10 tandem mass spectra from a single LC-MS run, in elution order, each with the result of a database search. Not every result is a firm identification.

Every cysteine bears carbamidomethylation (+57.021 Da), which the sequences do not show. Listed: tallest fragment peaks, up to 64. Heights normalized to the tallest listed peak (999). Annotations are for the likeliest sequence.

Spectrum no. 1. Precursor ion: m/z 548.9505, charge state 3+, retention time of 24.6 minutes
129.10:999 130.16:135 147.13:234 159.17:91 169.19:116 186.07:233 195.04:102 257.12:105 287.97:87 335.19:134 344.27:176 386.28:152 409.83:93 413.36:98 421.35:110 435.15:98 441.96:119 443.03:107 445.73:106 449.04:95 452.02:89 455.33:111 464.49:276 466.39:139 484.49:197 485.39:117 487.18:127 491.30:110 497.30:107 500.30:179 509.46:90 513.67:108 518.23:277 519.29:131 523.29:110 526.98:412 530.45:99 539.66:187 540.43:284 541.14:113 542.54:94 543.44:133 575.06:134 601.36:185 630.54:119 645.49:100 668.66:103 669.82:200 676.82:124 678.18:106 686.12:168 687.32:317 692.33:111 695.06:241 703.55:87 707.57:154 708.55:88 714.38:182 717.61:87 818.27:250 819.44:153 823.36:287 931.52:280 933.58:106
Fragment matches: 147.13 [y1 +K]; 687.32 [y6]; 818.27 [y7 +M]; 409.83 [y7^2]; 931.52 [y8 +L]; 466.39 [y8^2]; 630.54 [y12^2]; 695.06 [y13^2 +E]; 386.28 [b4]; 601.36 [b7 +GSA]; 714.38 [b8 +I]; 257.12 [b3 or y2-18]; 344.27 [y6^2 or y3-18]; 686.12 [b14^2 or y13-18^2]; 819.44 [y7 isotope]
Match: AGKEGSAILMHTSSQK - 99%
Error: -0.3 ppm
Intensity explained: 27%

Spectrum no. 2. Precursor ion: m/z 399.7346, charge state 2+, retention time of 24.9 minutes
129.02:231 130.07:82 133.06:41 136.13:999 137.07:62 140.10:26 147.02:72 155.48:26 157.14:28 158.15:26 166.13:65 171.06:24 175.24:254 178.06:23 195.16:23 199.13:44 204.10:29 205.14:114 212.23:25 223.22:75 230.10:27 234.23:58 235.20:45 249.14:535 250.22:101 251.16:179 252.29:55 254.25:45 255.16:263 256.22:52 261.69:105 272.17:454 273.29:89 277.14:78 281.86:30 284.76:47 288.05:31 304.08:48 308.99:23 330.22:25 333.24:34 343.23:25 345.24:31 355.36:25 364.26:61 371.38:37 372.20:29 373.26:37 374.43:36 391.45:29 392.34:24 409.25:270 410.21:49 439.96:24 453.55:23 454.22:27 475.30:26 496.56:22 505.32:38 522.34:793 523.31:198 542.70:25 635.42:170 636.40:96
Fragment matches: no ion series assigned
Match: no confident match

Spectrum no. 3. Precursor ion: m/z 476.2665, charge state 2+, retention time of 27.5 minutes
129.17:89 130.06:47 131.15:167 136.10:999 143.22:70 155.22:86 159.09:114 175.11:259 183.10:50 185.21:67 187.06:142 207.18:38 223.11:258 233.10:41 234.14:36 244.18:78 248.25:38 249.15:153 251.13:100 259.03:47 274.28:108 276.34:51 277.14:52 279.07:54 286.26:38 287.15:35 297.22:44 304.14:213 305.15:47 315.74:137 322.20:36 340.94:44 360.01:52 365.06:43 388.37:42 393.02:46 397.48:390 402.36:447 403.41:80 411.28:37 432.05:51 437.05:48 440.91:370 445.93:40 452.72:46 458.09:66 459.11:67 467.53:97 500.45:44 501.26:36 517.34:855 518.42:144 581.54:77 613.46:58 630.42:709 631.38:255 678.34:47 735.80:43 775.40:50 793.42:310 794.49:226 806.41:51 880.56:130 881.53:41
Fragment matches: no ion series assigned
Match: unidentified

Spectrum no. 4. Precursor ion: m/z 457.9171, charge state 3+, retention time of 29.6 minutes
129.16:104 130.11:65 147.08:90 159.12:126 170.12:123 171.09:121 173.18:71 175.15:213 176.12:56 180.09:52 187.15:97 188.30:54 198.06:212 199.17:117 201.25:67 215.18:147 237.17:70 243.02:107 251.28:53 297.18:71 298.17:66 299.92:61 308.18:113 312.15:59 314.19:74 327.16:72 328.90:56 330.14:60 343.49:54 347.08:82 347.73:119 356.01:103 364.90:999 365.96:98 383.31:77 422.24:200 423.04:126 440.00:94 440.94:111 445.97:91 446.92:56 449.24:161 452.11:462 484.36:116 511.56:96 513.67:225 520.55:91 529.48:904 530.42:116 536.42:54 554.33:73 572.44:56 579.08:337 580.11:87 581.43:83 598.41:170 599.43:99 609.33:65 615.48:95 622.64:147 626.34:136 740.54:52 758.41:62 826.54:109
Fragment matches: no ion series assigned
Match: unassigned

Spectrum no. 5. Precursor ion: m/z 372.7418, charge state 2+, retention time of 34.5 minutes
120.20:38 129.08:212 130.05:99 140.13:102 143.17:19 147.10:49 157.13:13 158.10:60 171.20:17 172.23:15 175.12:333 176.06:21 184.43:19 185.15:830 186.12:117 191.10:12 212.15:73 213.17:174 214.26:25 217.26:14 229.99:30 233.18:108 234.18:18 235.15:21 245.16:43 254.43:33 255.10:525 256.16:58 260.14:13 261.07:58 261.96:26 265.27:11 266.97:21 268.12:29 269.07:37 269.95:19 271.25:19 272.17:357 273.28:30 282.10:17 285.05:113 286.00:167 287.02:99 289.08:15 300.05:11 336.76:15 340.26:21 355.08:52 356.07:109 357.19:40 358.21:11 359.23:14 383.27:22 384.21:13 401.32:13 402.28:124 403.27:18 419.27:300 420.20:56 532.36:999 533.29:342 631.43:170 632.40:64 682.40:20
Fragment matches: no ion series assigned
Match: no peptide assigned

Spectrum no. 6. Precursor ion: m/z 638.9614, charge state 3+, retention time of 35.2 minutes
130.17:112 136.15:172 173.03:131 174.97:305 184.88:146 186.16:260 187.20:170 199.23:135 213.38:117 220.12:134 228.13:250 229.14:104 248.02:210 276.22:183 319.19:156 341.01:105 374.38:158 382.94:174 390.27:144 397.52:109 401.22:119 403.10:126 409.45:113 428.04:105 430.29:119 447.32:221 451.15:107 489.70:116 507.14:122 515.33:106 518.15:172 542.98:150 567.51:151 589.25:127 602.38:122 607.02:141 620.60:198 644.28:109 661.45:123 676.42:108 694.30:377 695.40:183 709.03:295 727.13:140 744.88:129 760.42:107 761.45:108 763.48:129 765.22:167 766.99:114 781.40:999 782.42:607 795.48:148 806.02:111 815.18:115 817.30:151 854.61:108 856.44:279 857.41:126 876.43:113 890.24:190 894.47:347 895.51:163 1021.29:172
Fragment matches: no ion series assigned
Match: no peptide assigned

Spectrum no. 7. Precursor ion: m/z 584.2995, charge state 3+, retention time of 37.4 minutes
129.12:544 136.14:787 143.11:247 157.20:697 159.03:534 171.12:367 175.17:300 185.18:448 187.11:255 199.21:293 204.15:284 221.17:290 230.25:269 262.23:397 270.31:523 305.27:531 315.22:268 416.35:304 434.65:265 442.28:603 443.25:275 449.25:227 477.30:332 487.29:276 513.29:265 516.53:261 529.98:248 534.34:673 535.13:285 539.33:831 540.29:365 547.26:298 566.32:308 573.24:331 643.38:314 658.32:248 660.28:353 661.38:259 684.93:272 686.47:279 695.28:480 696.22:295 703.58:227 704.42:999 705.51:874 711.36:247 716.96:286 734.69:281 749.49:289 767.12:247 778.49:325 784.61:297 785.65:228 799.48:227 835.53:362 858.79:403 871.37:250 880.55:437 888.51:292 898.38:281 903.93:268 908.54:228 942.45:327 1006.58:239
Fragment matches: no ion series assigned
Match: no confident match

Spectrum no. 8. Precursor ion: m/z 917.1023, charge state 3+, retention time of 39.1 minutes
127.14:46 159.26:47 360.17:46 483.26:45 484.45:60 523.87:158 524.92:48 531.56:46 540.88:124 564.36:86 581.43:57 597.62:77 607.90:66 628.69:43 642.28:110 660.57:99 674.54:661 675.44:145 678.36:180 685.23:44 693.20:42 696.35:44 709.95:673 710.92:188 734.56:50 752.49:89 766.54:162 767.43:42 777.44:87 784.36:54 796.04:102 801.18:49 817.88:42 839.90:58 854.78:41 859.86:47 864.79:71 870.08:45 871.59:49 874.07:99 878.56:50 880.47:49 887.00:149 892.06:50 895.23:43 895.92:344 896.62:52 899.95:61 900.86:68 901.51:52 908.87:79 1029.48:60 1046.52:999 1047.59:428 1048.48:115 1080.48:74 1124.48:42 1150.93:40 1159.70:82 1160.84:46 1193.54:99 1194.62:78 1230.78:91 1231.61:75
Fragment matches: no ion series assigned
Match: no peptide assigned

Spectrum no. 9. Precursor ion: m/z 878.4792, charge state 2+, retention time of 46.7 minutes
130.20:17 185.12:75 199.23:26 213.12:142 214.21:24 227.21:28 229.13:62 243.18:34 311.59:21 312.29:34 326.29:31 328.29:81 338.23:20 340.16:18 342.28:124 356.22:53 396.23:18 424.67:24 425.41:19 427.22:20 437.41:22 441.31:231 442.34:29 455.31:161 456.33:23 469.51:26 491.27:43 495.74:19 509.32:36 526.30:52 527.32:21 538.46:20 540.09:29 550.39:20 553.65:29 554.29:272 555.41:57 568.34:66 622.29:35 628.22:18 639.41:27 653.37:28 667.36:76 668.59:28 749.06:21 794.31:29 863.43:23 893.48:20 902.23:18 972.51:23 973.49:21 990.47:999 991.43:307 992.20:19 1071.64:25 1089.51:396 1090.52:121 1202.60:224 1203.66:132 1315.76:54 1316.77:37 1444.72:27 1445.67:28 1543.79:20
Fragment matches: no ion series assigned
Match: not identified

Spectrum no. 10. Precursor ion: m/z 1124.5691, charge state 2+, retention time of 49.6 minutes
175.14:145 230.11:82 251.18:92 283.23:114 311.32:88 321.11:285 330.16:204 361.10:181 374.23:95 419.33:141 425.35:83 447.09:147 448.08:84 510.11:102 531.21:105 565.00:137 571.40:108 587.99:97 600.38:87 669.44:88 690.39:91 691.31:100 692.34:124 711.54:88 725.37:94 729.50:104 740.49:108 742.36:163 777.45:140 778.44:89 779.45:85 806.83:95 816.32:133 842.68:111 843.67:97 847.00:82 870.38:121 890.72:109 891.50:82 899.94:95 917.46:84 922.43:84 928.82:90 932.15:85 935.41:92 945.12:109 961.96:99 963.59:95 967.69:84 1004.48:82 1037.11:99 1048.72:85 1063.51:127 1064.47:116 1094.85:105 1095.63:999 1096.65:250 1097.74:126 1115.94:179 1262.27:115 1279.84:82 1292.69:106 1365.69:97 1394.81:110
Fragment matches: 175.14 [y1 +R]; 600.38 [y5]; 729.50 [y6 +E]; 842.68 [y7 +I]; 1095.63 [y10 +PGV]; 1279.84 [y12 +AL]; 1394.81 [y13 +D]; 311.32 [b2 +YF]; 425.35 [b3 +N]; 725.37 [b6 +EGN]; 283.23 [a2]; 1096.65 [y10 isotope]
Match: YFNEGNEDALPGVIEALLQR - 98%
Error: +2.9 ppm
Intensity explained: 28%

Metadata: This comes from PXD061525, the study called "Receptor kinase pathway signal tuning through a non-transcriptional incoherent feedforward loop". The biological source of the sample is Arabidopsis thaliana. Recorded for this sample: treatment: CLE45 peptide; material: seedlings; dose: 20 nM; time: 2 h treatment; extract: anti-GFP immunoprecipitate, MAKR5 gel band 60-100 kDa. Digestion enzyme: trypsin. Instrument of acquisition: Orbitrap Fusion. Fragments were measured at unit resolution, so match them within 0.5 m/z.